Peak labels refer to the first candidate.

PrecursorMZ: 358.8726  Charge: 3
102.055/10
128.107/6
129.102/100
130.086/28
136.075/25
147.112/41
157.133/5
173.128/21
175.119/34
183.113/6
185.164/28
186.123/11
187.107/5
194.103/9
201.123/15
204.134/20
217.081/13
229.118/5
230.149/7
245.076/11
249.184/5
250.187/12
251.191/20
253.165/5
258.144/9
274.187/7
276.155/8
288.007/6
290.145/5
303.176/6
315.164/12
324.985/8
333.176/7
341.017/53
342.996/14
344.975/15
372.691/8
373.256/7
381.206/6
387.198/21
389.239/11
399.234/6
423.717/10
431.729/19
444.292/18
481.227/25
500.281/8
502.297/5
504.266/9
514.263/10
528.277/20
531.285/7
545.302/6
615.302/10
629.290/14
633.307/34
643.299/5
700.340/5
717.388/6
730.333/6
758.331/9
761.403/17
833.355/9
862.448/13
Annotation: [(102.055, "E immonium"), (129.102, "y1-H2O"), (130.086, "y1-NH3"), (147.112, "y1"), (185.164, "a2"), (258.144, "y2-H2O"), (276.155, "y2"), (372.691, "y6-NH3^2"), (381.206, "y6^2"), (389.239, "y3"), (431.729, "y7^2"), (504.266, "y4"), (615.302, "y5-H2O"), (633.307, "y5"), (761.403, "y6"), (862.448, "y7")]
Candidate sequences: {"IVTKEDLEK": 0.99}
PTMs: none
Mass error: -0.8 ppm
Bond coverage: 7 of 8
Protein: Dynein axonemal intermediate chain 4 (DNAI4, Q5VTH9)
Protein positions: 226-234
Organism: Homo sapiens
Stretches of unproven order: I1-V2

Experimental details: Taxon: Homo sapiens. Recorded for this sample: material: ejaculated spermatozoa. Protease: trypsin. The experiment used HCD for fragmentation.